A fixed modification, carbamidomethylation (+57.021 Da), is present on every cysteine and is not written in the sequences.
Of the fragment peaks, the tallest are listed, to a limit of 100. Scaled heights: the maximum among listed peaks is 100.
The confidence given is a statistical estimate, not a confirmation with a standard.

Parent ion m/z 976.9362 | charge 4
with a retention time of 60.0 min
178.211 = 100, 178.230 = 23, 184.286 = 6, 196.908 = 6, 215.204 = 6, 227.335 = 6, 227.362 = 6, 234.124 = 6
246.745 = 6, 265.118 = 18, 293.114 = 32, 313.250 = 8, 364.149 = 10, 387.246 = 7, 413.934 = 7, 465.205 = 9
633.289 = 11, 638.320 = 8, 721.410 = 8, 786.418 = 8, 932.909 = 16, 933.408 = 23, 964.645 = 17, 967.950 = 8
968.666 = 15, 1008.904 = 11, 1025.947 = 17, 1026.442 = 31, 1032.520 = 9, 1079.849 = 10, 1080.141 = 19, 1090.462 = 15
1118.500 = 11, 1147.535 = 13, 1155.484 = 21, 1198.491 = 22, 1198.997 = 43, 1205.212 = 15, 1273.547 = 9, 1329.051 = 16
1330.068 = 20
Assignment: YEATSVQQK[+114.0429]VNFSEEGETEEDDQDSSHSSVTTVK
ID confidence: 90%
Mods: a diglycine remnant of ubiquitin on K9
Precursor mass error: +2.9 ppm
Cleavages seen: 12 of 33
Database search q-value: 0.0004
Taxon: Homo sapiens
Fragment ions:
m/z 1199.00: y22 2+ isotope
m/z 293.11: b2
m/z 1026.44: y19 2+ isotope
m/z 933.41: y17 2+ isotope
m/z 1198.49: y22 2+
m/z 265.12: a2
m/z 1025.95: y19 2+
m/z 932.91: y17 2+
m/z 1329.05: y24 2+
m/z 1090.46: y20 2+
m/z 1118.50: y29 3+
m/z 633.29: b6-H2O
m/z 364.15: b3
m/z 465.21: b4
m/z 1032.52: y10
m/z 638.32: y12 2+
m/z 721.41: y7

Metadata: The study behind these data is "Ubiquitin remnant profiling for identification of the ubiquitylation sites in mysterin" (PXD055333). The material is from Homo sapiens. Digest: trypsin. Note that the data were acquired on Orbitrap Fusion Lumos with HCD fragmentation.